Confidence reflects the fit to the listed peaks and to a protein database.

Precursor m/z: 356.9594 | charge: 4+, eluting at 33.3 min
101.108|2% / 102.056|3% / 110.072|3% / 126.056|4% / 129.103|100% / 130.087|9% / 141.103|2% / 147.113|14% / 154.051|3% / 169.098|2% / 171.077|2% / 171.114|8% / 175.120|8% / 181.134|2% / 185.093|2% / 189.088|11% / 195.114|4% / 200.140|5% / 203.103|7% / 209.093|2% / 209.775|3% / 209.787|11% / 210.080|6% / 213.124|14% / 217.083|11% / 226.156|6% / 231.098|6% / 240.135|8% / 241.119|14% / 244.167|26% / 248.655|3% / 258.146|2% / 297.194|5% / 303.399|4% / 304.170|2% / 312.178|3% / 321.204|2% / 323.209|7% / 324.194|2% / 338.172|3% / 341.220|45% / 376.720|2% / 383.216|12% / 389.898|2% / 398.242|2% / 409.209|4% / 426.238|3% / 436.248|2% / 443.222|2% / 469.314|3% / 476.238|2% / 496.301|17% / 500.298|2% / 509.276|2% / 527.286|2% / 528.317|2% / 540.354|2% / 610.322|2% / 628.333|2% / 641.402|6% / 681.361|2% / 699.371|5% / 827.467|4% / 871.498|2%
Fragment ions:
147.113  y1
244.167  y2
341.220  y3
171.114  y3^2
469.314  y4
540.354  y5
641.402  y6
321.204  y6^2
871.498  y8
436.248  y8^2
500.298  y9^2
389.898  y11^3
258.146  b2
426.238  b4
129.103  y1-18
130.087  y1-17
226.156  y2-18
323.209  y3-18
324.194  y3-17
376.720  y7-18^2
240.135  b2-18
241.119  b2-17
338.172  b3-17
169.098  b3-18^2
409.209  b4-17
101.108  a1
398.242  a4
297.194  internal-PAK
527.286  internal-PAKTE
628.333  internal-PAKTET
102.056  imm(E)
Best match: KEPAKTETAKPPK
P(correct): 99%
Modifications: none | Formula: C63H109N17O20 | Calculated mass: 1423.8035 Da | Precursor mass error: +3.5 ppm | Backbone bonds with an ion: 9 of 12 | Organism: Drosophila melanogaster

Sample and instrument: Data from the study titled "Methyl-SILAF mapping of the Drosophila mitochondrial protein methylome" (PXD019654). Species of origin: Drosophila melanogaster. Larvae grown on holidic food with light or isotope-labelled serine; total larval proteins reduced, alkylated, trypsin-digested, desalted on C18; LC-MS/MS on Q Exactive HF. The digestion used trypsin. The fragmentation method was HCD.